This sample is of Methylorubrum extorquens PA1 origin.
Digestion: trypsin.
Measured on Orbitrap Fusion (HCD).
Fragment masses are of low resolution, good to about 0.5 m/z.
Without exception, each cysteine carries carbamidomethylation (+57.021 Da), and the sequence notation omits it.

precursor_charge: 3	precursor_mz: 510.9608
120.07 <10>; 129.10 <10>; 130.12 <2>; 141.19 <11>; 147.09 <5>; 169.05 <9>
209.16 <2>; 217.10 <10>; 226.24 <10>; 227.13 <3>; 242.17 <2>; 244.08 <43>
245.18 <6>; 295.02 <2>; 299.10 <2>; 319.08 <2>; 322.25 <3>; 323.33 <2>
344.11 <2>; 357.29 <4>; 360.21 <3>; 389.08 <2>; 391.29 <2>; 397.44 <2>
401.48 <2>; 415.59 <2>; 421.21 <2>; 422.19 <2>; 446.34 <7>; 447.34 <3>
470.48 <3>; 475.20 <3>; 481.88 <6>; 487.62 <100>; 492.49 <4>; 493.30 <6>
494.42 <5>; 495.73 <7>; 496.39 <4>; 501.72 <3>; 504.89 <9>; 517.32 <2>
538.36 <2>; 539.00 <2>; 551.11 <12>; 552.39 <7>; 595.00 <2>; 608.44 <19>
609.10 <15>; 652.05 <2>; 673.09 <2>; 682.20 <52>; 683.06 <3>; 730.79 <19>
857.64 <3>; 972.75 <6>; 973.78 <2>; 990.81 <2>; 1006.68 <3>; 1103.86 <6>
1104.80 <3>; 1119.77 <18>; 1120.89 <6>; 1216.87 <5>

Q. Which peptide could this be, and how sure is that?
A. APFDLFRDVLLPK
Confidence in the match: high, 99%
Other candidates: nothing close

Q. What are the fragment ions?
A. imm(F) (120.07); y1-H2O (129.10); a2 (141.19); y1 (147.09); b2 (169.05); y2-H2O (226.24); y2 (244.08); y3 (357.29); y4 (470.48); y12 3+ (487.62); precursor-H2O 3+ (504.89); y9 2+ (551.11); y5-NH3 (552.39); y10 2+ (608.44); y11 2+ (682.20); y12 2+ (730.79)

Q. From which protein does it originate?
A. protein-glutamate O-methyltransferase (cheR, A0A2N9AUP4), residues 80 to 92; it is shared, with other genes numbering 1.